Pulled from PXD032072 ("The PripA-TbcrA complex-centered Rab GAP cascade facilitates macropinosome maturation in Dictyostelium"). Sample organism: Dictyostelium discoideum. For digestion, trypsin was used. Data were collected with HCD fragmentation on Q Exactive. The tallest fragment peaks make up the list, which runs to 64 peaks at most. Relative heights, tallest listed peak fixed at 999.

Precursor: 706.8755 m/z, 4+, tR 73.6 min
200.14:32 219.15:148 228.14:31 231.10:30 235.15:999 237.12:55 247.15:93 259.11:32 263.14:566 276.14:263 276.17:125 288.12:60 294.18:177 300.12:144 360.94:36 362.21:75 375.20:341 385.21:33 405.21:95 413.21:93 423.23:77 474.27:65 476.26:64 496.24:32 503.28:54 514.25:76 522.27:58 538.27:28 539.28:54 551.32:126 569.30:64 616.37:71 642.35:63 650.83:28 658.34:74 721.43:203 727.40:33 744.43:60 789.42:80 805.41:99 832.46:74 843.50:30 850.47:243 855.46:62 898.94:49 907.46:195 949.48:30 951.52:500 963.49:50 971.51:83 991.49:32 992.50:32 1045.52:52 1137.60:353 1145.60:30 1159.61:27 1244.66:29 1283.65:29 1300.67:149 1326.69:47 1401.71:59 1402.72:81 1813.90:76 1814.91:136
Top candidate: VYVFQVFKPSDLTYWTEGLKEFK
Estimated probability: 0.99
Calculated mass: 2823.4524 Da
Intensity explained: 83%
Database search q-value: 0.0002
Protein: PH domain-containing protein DDB_G0275795 (DDB_G0275795, Q1ZXL0)
Protein positions: 193-215
Species: Dictyostelium discoideum
What each peak is:
200.14 internal-QV-CO
219.15 internal-VF-CO
228.14 internal-QV
231.10 internal-TE
235.15 a2
247.15 internal-VF
263.14 b2
276.14 internal-FQ
276.17 y2-H2O
288.12 internal-TEG
294.18 y2
300.12 internal-PSD
362.21 b3
375.20 internal-VFQ
405.21 y3-H2O
413.21 internal-PSDL
423.23 y3
474.27 internal-VFQV
476.26 y8++
514.25 internal-PSDLT
522.27 internal-FQVF
538.27 internal-YVFQ
551.32 y4
569.30 y9++
650.83 y10++
721.43 y6
832.46 y7-H2O
850.47 y7
898.94 y15-NH3++
907.46 y15++
951.52 y8
971.51 y16++
1137.60 y9
1300.67 y10
1401.71 y11
1402.72 y11 13C
1813.90 y15
1814.91 y15 13C
Likely co-fragmented peptide: VDLSGIESDDGWVQLGDALK, 3+, precursor 706.36. Ions: y5 503.28, y6 616.37, y7 744.43, y8 843.50